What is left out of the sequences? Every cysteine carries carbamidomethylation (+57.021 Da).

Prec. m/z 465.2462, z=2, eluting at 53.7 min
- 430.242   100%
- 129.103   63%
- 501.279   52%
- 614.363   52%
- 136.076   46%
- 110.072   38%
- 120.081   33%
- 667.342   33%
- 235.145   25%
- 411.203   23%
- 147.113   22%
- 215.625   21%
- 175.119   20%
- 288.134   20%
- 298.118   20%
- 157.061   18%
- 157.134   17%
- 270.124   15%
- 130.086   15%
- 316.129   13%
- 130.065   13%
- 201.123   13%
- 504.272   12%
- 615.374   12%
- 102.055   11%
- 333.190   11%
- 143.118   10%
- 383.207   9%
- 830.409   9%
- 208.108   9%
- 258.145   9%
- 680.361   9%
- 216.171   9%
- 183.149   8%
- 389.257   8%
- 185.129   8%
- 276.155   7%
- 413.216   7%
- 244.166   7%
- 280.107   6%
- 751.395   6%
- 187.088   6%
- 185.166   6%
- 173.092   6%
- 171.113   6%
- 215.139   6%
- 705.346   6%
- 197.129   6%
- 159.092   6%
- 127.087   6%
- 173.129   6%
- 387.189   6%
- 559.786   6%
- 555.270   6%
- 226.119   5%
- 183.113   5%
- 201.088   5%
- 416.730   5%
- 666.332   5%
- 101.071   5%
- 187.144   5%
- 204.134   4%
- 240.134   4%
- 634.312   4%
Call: EWLAPASR
Chance of being right: 0.99
PTMs: none | Precursor mass error: +1.3 ppm | Cleavages seen: 5 of 7 | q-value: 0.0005 | From protein: Tight junction protein ZO-3 (Tjp3, Q9QXY1) | Precursor neutral mass: 928.478 Da
Annotated peaks: 175.119 = y_1 +R, 333.190 = y_3 +AS, 430.242 = y_4 +P, 215.625 = y_4++, 501.279 = y_5 +A, 614.363 = y_6 +L, 316.129 = b_2 +EW, 413.216 = y_4-NH3, 298.118 = b_2-H2O, 411.203 = b_3-H2O, 102.055 = a_1, 288.134 = a_2, 240.134 = internal APA, 159.092 = immonium W

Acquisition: The sample was taken from Mus musculus. The digest was prepared with trypsin. Instrument and fragmentation method: Q Exactive HF-X, HCD.